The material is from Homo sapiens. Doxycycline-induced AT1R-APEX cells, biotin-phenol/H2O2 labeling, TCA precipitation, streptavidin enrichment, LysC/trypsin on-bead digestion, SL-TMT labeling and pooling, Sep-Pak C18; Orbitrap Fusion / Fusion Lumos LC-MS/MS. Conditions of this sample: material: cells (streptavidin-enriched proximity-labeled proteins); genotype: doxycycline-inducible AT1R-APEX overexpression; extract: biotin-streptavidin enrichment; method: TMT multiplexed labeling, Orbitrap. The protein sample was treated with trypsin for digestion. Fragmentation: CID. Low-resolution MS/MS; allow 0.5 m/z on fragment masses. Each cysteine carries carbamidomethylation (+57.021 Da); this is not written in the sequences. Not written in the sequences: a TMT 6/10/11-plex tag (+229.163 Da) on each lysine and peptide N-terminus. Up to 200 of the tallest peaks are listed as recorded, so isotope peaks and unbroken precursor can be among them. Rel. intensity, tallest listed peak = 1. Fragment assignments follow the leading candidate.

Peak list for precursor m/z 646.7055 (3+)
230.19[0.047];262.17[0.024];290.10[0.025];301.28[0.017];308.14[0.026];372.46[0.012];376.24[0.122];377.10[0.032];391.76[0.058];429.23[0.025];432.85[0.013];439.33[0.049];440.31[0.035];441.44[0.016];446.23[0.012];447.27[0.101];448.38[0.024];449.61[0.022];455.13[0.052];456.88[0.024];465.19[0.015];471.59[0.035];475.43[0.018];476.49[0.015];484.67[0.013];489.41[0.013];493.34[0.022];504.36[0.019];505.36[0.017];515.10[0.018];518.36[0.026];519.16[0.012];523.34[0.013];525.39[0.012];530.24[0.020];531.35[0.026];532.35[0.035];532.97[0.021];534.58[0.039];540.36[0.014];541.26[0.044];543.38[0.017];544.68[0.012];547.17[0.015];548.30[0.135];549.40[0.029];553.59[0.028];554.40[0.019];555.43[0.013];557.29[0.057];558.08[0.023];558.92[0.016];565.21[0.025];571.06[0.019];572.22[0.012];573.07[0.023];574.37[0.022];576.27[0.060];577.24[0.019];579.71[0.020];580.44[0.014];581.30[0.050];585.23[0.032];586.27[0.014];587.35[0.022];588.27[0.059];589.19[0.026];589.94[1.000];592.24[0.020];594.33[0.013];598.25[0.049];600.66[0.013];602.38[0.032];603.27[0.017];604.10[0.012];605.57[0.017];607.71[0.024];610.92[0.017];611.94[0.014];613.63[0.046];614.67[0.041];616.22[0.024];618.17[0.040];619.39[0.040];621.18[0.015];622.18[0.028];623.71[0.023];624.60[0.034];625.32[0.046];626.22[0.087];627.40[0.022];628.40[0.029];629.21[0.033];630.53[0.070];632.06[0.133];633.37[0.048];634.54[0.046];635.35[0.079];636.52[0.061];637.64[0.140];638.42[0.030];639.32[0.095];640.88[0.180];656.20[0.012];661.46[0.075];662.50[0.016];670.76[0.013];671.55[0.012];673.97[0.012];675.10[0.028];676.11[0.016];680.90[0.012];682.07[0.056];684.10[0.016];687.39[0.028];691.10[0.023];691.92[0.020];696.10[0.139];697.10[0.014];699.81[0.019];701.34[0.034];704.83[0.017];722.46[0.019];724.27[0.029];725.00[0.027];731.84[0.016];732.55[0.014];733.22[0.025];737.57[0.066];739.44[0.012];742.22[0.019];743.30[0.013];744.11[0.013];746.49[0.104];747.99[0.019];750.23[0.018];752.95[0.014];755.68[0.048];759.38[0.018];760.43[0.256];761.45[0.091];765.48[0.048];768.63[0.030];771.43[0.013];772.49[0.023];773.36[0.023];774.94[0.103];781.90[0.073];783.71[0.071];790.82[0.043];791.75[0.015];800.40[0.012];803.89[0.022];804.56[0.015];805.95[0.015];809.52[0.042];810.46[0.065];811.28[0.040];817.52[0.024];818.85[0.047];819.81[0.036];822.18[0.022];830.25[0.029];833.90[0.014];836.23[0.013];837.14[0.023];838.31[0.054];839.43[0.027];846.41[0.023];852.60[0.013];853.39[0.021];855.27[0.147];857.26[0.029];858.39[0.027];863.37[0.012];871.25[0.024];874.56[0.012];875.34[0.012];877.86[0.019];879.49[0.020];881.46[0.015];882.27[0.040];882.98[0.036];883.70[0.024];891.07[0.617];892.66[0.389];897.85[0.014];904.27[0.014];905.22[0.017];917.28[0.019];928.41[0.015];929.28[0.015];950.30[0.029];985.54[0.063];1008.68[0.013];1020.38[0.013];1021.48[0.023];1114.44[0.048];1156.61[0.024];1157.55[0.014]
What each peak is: 376.24: y1 +K | 447.27: y2 +A | 548.30: y3 +T | 661.46: y4 +L | 760.43: y5 +V | 557.29: b3 +AQQ | 589.94: b9²⁺ | 696.10: b11²⁺ +VL | 879.49: y6-H2O | 639.32: b10²⁺ or b4-NH3 | 746.49: b12²⁺ or y12-H2O²⁺ | 640.88: precursor-H2O³⁺ | 377.10: y1 isotope | 448.38: y2 isotope | 549.40: y3 isotope | 662.50: y4 isotope | 761.45: y5 isotope
ID: AQQVSQGLDVLTAK with a sodium ion in place of a proton (+21.982 Da) (unlocalised) (prob. 90%)
Protein: Vinculin (VCL, P18206) | Protein positions: 353-366 | Taxon: Homo sapiens | Measured neutral mass: 1937.095 Da